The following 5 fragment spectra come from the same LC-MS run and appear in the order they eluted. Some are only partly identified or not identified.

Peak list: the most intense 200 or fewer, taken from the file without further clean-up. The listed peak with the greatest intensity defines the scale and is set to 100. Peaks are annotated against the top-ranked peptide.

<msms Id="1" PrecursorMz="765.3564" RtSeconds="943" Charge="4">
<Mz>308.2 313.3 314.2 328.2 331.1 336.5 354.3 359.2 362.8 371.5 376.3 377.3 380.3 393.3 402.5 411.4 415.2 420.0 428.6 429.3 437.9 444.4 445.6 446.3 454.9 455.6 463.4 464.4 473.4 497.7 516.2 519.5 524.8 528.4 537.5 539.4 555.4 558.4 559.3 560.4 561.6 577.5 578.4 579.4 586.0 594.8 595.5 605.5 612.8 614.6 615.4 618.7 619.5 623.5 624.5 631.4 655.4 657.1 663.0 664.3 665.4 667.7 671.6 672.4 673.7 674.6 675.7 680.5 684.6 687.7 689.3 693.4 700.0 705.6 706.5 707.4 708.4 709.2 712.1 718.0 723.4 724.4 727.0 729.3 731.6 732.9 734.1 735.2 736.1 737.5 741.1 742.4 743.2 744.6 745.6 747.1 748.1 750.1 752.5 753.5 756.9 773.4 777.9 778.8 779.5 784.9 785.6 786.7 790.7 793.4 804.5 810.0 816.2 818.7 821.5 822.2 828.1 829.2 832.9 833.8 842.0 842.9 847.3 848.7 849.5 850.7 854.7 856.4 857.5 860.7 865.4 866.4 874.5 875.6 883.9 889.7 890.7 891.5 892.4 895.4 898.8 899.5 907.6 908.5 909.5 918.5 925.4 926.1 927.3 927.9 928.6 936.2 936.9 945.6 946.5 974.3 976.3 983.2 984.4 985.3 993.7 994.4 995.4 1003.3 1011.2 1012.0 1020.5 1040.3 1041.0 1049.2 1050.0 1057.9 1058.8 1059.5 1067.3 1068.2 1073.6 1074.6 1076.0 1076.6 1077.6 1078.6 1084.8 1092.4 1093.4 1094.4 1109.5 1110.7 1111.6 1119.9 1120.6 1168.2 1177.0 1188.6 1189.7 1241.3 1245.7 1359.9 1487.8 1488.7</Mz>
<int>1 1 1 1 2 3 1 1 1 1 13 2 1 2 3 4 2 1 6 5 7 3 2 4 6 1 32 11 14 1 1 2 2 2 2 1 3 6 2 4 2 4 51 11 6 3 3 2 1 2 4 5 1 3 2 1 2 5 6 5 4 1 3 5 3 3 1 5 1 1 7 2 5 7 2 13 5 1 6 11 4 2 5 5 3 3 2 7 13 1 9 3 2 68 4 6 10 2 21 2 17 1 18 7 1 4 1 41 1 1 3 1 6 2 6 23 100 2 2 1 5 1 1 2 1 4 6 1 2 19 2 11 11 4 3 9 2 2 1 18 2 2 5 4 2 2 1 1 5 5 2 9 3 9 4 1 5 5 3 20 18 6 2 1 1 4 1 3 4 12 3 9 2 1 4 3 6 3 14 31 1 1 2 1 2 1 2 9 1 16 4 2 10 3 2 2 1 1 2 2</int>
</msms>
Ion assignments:
* 744.6 = b13 2+
* 578.4 = y3
* 786.7 = y12 2+
* 463.4 = y2
* 993.7 = y16 2+
* 1119.9 = b20 2+
* 473.4 = b8 2+
* 1076.0 = b19 2+
* 707.4 = y4
* 376.3 = y1
* 464.4 = y2 M+1
* 874.5 = b7
* 579.4 = y3 M+1
* 1177.0 = b21 2+
* 945.6 = b8
* 936.2 = y15 2+
* 1057.9 = y17 2+
* 1110.7 = b20-H2O 2+
* 821.5 = y5
* 558.4 = b3
* 1073.6 = b9
* 708.4 = y4 M+1
* 672.4 = b5
* 946.5 = b8 M+1
* 560.4 = y3-H2O
* 875.6 = b7 M+1
* 615.4 = b4
* 1074.6 = b9 M+1
* 804.5 = y5-NH3
* 1188.6 = b10
* 444.4 = b2
* 742.4 = b6-NH3
* 655.4 = b5-NH3
* 1189.7 = b10 M+1
* 559.3 = b3 M+1
* 377.3 = y1 M+1
Possible peptides: {"[+229.1629]-TLNGGSDAQDGNQPQHN[+0.9840]GESNEDSK[+229.1629]": "90%", "[+229.1629]-TLNGGSDAQDGNQPQ[+0.9840]HNGESNEDSK[+229.1629]": "5%"}
The site of the modification is ambiguous.

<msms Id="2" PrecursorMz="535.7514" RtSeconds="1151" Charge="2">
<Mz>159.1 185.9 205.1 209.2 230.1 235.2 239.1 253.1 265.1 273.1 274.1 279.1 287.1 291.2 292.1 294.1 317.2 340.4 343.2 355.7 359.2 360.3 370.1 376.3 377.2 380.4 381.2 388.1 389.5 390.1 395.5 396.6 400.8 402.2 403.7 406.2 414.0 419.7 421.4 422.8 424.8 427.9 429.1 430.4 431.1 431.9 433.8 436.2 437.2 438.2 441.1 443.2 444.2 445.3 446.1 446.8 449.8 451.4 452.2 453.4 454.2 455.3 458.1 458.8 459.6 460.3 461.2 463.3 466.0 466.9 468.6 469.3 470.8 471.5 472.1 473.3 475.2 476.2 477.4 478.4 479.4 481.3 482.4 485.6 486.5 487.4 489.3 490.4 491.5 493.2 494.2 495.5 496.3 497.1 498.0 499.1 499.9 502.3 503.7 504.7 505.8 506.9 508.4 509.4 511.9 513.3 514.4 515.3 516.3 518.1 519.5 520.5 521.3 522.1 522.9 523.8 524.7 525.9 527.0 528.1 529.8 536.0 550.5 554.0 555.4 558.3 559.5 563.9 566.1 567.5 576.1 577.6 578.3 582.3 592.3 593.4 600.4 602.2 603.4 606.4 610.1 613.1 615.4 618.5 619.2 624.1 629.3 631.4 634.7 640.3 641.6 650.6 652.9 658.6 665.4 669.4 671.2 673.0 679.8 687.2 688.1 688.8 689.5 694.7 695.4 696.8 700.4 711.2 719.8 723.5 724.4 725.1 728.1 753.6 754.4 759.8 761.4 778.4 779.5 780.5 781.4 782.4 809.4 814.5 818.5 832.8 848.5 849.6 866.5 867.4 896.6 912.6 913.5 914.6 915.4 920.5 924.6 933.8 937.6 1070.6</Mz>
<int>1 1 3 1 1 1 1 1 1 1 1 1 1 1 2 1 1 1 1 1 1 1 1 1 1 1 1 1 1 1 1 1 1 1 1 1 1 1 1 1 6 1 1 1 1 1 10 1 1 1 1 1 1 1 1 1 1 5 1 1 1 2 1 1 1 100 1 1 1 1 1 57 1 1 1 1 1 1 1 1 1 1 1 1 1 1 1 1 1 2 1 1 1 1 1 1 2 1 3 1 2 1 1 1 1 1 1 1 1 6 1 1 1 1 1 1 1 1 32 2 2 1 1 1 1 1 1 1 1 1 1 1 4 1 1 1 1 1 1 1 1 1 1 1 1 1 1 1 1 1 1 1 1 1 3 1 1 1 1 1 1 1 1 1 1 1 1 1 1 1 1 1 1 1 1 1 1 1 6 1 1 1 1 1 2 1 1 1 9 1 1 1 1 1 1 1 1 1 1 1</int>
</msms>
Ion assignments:
* 527.0 = prec-H2O 2+
* 433.8 = b6 2+
* 866.5 = b6
* 779.5 = b5
* 578.3 = b3
* 205.1 = y2
* 665.4 = b4
* 292.1 = y3
* 493.2 = y5
* 494.2 = y5 M+1
* 867.4 = b6 M+1
* 780.5 = b5 M+1
Possible peptides: {"[+229.1629]-SNFSNSAD": "85%", "another sequence or form": "15%"}

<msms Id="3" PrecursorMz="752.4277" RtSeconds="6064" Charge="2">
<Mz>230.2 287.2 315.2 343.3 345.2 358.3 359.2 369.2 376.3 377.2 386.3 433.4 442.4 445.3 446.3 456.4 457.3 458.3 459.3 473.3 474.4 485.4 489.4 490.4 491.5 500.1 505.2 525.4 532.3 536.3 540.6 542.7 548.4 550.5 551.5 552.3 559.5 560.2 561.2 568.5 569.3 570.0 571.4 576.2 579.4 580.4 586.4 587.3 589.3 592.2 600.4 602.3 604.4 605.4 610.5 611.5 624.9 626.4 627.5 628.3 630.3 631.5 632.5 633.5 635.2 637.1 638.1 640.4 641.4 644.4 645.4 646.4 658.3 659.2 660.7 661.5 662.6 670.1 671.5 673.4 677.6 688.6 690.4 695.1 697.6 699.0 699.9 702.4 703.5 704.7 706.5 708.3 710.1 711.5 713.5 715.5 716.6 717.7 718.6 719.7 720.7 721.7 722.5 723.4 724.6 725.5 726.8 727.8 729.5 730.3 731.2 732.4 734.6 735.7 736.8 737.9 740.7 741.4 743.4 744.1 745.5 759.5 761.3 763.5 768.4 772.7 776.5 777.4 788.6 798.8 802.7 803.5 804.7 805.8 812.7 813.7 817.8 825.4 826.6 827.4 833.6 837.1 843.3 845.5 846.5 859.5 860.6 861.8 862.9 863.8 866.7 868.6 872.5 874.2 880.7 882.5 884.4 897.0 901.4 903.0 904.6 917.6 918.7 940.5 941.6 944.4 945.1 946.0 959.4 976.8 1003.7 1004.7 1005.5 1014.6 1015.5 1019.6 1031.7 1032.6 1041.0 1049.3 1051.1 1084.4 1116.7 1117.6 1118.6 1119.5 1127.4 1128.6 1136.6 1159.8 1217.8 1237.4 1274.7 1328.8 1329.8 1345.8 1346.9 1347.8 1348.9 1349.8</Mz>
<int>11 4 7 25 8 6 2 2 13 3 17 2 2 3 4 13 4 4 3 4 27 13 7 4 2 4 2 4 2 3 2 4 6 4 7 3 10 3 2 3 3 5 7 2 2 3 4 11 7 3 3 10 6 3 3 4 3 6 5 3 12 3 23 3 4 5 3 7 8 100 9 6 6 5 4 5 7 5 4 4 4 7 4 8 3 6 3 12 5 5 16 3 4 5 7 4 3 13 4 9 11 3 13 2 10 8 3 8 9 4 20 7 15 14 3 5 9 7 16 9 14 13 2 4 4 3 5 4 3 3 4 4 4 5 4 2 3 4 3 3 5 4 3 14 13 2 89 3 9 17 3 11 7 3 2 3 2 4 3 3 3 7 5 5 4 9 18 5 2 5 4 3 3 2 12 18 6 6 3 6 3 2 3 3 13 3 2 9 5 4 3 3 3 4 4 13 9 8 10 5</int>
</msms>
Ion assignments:
* 644.4 = y6
* 860.6 = b6
* 632.5 = b4
* 1019.6 = y9
* 386.3 = b2
* 743.4 = prec-H2O 2+
* 745.5 = b5
* 1118.6 = y10
* 485.4 = b3
* 759.5 = y7
* 587.3 = y5
* 645.4 = y6 M+1
* 345.2 = y3
* 917.6 = b7
* 872.5 = y8
* 604.4 = a4
* 918.7 = b7 M+1
* 1159.8 = b9
* 287.2 = b1
* 1329.8 = b11
* 1217.8 = y11
* 633.5 = b4 M+1
* 1119.5 = y10 M+1
Possible peptides: {"[+229.1629]-GVVFIN[+0.9840]GQNLGR": "99%"}

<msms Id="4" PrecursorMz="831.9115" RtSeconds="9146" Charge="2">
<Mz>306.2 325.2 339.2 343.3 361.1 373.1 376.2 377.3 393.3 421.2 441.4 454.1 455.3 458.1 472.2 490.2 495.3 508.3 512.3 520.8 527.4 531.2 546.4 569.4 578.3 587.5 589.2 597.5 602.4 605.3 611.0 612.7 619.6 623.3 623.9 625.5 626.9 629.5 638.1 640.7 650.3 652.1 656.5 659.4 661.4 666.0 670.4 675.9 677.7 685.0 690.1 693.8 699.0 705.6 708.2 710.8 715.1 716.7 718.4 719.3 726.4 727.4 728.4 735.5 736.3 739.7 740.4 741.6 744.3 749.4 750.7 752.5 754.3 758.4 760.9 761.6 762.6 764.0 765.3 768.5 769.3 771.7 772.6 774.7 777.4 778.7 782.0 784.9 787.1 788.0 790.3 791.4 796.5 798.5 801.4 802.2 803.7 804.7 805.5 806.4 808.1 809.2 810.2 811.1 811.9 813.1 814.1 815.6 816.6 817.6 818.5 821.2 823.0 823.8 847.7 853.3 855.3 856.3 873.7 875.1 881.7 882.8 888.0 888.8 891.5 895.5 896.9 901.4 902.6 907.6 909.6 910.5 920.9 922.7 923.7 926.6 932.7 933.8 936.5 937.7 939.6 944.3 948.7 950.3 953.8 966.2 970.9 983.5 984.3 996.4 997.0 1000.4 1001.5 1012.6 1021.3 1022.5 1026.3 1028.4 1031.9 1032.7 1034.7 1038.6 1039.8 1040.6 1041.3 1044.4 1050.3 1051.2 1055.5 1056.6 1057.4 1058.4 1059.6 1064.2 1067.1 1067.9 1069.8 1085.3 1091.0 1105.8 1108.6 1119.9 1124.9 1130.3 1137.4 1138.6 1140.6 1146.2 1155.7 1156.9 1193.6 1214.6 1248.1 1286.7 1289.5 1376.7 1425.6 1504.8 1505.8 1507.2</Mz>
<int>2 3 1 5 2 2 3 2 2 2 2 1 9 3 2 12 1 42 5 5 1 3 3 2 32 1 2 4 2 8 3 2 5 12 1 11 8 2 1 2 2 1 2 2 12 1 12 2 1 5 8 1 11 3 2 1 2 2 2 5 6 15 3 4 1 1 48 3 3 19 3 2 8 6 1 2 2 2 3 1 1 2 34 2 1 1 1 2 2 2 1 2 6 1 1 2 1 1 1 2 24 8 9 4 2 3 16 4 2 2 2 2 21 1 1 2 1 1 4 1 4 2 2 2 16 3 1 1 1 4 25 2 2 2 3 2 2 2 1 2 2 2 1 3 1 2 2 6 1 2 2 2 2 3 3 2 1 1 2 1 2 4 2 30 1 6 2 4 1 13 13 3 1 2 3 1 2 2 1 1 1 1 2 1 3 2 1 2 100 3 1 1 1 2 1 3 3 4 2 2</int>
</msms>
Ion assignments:
* 1155.7 = b8
* 740.4 = b12-H2O 2+
* 508.3 = y5
* 772.6 = b5
* 578.3 = b8 2+
* 1040.6 = b7
* 909.6 = b6
* 823.0 = prec-H2O 2+
* 749.4 = b12 2+
* 891.5 = y8
* 661.4 = b10-H2O 2+
* 623.3 = y6
* 490.2 = y5-H2O
* 670.4 = b10 2+
* 699.0 = b11 2+
* 625.5 = b4
* 455.3 = b6 2+
* 605.3 = y6-H2O
* 512.3 = b3
* 1038.6 = y9
* 597.5 = a4
* 1156.9 = b8 M+1
* 1376.7 = y12
* 393.3 = y4-H2O
* 910.5 = b6 M+1
Possible peptides: {"[+229.1629]-GPQLFHMDPSGTF": "99%"}

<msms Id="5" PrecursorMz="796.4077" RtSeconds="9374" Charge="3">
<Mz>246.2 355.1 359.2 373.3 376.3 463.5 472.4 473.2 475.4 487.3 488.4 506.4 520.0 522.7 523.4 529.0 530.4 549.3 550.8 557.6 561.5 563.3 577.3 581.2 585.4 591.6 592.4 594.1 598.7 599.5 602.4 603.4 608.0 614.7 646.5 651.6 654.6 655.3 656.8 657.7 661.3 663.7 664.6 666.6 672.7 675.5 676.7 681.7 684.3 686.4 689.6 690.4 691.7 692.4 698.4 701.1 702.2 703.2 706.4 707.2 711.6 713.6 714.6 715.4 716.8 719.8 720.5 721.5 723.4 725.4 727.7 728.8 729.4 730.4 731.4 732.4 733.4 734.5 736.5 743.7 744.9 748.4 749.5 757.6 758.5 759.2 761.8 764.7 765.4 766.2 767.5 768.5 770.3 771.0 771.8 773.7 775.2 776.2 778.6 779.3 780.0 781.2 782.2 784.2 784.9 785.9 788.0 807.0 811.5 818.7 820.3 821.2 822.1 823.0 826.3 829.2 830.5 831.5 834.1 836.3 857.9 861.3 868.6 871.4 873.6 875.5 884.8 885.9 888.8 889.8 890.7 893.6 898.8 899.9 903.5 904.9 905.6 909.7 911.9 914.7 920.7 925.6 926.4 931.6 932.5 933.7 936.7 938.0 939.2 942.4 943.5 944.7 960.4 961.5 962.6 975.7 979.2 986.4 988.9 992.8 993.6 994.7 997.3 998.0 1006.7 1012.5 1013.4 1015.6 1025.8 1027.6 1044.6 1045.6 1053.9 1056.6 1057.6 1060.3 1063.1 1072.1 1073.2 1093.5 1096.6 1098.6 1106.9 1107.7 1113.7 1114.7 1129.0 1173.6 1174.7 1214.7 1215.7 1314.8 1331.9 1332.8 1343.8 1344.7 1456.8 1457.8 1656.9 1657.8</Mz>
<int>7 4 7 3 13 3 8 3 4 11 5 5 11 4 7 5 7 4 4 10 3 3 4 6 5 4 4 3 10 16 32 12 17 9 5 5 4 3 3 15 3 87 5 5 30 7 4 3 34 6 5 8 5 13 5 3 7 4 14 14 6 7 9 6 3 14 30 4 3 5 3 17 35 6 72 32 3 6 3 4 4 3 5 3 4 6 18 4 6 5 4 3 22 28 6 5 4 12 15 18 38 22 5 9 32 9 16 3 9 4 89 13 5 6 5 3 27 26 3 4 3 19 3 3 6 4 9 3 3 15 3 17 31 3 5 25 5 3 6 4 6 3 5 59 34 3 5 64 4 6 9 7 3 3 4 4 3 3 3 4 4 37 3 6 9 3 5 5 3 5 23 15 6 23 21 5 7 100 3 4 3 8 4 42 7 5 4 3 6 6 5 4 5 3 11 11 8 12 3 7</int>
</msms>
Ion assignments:
* 820.3 = b13-H2O 2+
* 663.7 = b10-H2O 2+
* 731.4 = y6
* 931.6 = y8
* 932.5 = y8 M+1
* 602.4 = y5
* 732.4 = y6 M+1
* 672.7 = b10 2+
* 830.5 = y7
* 1044.6 = y9
* 1056.6 = b7
* 779.3 = b12 2+
* 893.6 = b14 2+
* 728.8 = b11 2+
* 608.0 = b9 2+
* 1045.6 = y9 M+1
* 487.3 = y4
* 1343.8 = b10
* 943.5 = b6
* 1456.8 = b11
* 359.2 = y3
* 530.4 = b2
* 246.2 = y2
* 1113.7 = b8
* 1214.7 = b9
* 1215.7 = b9 M+1
* 1114.7 = b8 M+1
* 1096.6 = b8-NH3
* 1173.6 = y10
* 1656.9 = b13
Possible peptides: {"[+229.1629]-WNTDNT[-18.0106]LGTEITVEDQLAR": "55%", "[+229.1629]-WNTD[-18.0106]NTLGTEITVEDQLAR": "20%", "[+229.1629]-WNT[-18.0106]DNTLGTEITVEDQLAR": "10%", "another sequence or form": "15%"}
The site of the modification is ambiguous.

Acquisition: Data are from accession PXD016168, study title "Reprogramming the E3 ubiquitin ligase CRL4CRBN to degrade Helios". This one is from Homo sapiens. Recorded for this sample: run type: fraction series; strain: Jurkat; material: cells; health: T-cell acute lymphoblastic leukemia cell line; time: 4 hours; tmt channels: vehicle (DMSO) x3, ALV1 1 µM, ALV2 1 µM; fraction: 17. Protein cleavage by trypsin. Acquired on Orbitrap Fusion Lumos with CID. MS2 resolution: low (0.5 m/z tolerance).